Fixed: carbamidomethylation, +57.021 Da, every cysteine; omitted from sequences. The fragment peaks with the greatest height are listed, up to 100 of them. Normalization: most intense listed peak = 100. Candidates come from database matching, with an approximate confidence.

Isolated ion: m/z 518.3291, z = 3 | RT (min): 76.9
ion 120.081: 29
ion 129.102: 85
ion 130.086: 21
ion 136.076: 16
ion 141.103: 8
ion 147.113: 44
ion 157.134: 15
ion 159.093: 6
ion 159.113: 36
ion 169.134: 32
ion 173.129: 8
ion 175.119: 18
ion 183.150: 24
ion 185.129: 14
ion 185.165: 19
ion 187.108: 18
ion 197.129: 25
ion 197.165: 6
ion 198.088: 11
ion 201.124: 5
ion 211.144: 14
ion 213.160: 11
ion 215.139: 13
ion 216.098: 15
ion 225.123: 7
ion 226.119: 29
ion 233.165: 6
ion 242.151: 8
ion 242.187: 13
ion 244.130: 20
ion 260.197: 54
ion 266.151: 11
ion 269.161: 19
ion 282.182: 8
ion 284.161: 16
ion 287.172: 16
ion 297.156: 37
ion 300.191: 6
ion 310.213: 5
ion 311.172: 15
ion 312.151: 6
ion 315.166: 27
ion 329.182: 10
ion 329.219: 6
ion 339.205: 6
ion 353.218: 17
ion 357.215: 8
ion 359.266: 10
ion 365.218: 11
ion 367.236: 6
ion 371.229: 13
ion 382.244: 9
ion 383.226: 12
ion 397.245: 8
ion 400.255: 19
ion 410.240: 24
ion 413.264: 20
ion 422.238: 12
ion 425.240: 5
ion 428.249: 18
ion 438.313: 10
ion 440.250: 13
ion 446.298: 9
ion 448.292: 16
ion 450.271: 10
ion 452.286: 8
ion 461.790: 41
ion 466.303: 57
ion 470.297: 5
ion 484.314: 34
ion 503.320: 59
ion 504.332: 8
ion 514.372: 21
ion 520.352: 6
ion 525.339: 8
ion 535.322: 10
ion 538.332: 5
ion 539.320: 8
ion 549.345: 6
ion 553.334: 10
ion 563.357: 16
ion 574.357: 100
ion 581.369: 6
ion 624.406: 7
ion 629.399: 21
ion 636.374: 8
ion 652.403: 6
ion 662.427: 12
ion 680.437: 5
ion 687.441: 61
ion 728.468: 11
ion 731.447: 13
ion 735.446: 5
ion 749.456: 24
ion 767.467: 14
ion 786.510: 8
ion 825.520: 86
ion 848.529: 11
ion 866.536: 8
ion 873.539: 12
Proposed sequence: ELKLPVSVLAGSVIK (confidence 0.99)
Error: +3.5 ppm
Protein match: UDP-N-acetylmuramate--L-alanine ligase (murC, Q73NR7)
Location: 139-153
Species: Treponema denticola
Observed mass: 1551.965 Da
Stretches of unproven order: E1-K3
What each peak is: y1-H2O 129.10, y1-NH3 130.09, y1 147.11, internal AGS-H2O 198.09, a2 215.14, internal AGS 216.10, b2-H2O 225.12, internal GSV-H2O 226.12, internal LAG 242.15, y2-H2O 242.19, internal GSV 244.13, y2 260.20, internal PVS-H2O 266.15, b5-H2O²⁺ 282.18, internal PVS 284.16, internal SVL 300.19, internal LPV 310.21, internal AGSV 315.17, internal LAGS 329.18, b3-H2O 353.22, internal GSVI 357.22, y3 359.27, b3 371.23, internal LPVS 397.25, y4 446.30, b4-H2O 466.30, b4 484.31, y5 503.32, b5-H2O 563.36, y6 574.36, b5 581.37, b6-H2O 662.43, b6 680.44, y7 687.44, b7-H2O 749.46, b7 767.47, y8 786.51, b8-H2O 848.53, b8 866.54, y9 873.54

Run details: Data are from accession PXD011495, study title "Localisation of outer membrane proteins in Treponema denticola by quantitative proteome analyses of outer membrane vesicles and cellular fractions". The material is from Treponema denticola ATCC 35405. Label-free proteomics of Treponema denticola outer membrane vesicles and cellular fractions to localise outer membrane proteins and lipoproteins. Whole cell samples are compared with other fractions across replicates. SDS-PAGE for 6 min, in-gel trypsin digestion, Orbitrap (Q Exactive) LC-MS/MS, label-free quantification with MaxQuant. Conditions of this sample: strain: ATCC 35405. Digestion enzyme: trypsin. Peptides were fragmented with HCD and the spectra were recorded on Q Exactive.